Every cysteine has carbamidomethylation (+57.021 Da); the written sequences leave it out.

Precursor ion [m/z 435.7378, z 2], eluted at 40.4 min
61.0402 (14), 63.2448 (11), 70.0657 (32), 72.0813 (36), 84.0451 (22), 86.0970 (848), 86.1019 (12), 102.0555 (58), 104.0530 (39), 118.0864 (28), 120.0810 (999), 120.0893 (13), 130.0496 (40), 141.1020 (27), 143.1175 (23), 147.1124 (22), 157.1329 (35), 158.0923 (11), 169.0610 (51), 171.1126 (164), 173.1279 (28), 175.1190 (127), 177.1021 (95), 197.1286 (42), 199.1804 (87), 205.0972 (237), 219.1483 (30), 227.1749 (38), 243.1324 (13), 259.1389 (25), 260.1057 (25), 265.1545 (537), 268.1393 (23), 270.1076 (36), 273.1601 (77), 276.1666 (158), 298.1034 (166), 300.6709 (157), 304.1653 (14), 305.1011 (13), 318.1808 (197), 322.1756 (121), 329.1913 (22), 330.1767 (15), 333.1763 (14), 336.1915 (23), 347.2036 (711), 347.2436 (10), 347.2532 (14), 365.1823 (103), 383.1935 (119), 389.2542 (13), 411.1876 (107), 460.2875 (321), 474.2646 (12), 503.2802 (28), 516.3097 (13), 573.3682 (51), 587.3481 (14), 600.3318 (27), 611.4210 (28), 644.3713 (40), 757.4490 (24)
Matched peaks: 84.0451 -> a1; 86.0970 -> immonium L/I; 102.0555 -> immonium E; 158.0923 -> y1-NH3; 169.0610 -> b2; 175.1190 -> y1; 199.1804 -> int LL-CO; 227.1749 -> int LL; 243.1324 -> int EL; 259.1389 -> y2-NH3; 270.1076 -> a3; 276.1666 -> y2; 298.1034 -> b3; 329.1913 -> y3-H2O; 330.1767 -> y3-NH3; 347.2036 -> y3; 383.1935 -> a4; 411.1876 -> b4; 460.2875 -> y4; 573.3682 -> y5
Rank 1: (-17.03)-QGELLATR
Conf.: very strong
Close rivals: n/a
Modified residues: cyclisation to pyroglutamate on the N-terminus
Chemical formula: C37H63N11O13
Calculated monoisotopic mass: 869.4607 Da
Precursor error: +0.4 ppm
Cleavages seen: 6 of 7

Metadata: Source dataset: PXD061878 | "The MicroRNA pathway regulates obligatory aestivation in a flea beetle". The origin of the sample is Psylliodes chrysocephalus. Experimental condition: material: whole body, adult females (pool of 4). Protease used: trypsin. Precursors were fragmented using HCD; instrument: Q Exactive.